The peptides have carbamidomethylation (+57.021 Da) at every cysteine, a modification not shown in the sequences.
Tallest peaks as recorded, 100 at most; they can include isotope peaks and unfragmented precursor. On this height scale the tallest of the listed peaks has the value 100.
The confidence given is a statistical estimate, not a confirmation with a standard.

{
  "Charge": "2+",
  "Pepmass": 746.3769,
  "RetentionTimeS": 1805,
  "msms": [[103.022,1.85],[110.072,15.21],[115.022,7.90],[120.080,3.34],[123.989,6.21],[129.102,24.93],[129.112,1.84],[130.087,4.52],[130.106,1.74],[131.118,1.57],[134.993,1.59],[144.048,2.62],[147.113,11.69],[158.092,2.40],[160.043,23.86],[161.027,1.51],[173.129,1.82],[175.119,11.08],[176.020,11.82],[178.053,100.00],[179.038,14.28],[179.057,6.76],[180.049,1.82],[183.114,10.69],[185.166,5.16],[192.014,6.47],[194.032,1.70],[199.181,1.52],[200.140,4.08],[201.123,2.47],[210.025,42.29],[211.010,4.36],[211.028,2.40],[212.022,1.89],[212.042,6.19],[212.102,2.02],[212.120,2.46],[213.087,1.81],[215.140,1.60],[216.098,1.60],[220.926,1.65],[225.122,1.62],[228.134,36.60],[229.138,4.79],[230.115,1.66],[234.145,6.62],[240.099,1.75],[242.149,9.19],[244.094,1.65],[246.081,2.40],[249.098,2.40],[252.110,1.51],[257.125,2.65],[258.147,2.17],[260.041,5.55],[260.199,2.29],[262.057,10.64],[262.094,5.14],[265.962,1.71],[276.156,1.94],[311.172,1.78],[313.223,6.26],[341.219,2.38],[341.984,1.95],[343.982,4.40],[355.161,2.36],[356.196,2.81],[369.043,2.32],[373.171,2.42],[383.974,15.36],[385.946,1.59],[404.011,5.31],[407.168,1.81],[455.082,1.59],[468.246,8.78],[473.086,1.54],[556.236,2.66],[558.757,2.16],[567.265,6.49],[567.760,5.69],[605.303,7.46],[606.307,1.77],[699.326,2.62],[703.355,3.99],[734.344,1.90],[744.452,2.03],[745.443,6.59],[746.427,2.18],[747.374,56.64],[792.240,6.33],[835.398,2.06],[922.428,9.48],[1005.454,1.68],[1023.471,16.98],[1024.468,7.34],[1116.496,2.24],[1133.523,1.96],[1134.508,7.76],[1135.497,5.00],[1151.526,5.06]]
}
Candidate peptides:
* AGVIQTSTEHSFSK - confident
Modifications: none; Theoretical neutral mass: 1490.7365 Da; Mass error: +1.8 ppm; Cleavages seen: 10 of 13; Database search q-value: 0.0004; Order not fixed by the main ion series: A1-V3, S11-F12
Ion assignments: 110.072 (imm H); 120.080 (imm F); 129.102 (y1-H2O+); 130.087 (y1-NH3+); 130.106 (y1-H2O+ iso1); 147.113 (y1+); 200.140 (a3+); 228.134 (b3+); 229.138 (b3+ iso1); 234.145 (y2+); 313.223 (a4+); 341.219 (b4+); 468.246 (y4+); 567.265 (y10-H2O++); 605.303 (y5+); 606.307 (y5+ iso1); 734.344 (y6+); 835.398 (y7+); 922.428 (y8+); 1023.471 (y9+); 1024.468 (y9+ iso1); 1133.523 (y10-H2O+); 1134.508 (y10-NH3+); 1151.526 (y10+)

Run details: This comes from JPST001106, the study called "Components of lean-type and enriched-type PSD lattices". Sample details: organism: Rattus norvegicus. The proteins had been digested by trypsin. Instrument and fragmentation method: Q Exactive, HCD.